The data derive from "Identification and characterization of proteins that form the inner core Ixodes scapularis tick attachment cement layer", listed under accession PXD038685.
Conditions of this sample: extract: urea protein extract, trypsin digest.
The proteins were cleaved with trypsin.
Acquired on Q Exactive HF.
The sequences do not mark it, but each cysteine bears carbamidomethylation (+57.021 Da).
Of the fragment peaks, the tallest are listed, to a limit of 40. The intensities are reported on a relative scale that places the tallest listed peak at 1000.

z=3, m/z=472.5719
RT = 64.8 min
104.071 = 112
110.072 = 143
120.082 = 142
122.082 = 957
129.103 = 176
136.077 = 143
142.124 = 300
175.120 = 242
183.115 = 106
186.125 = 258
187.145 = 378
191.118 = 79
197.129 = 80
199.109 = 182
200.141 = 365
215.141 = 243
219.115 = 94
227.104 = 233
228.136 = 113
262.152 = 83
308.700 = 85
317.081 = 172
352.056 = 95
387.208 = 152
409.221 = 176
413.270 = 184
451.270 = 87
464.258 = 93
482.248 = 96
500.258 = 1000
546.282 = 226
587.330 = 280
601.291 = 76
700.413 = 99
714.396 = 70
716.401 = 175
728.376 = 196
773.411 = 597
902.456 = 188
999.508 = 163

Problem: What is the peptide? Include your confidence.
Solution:
- ITSDPEGGLHFSR: 0.99

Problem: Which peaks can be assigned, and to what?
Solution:
| m/z | ion |
|---|---|
| 500.26 | y9++ |
| 773.41 | y7+ |
| 187.15 | a2+ |
| 215.14 | b2+ |
| 175.12 | y1+ |
| 227.10 | PE internal |
| 546.28 | y4+ |
| 902.46 | y8+ |
| 199.11 | PE-CO internal |
| 409.22 | y3+ |
| 999.51 | y9+ |
| 387.21 | y7++ |
| 110.07 | imm H |
| 120.08 | imm F |
| 228.14 | GGL internal |
| 262.15 | y2+ |
| 197.13 | b2-H2O+ |
| 601.29 | y11++ |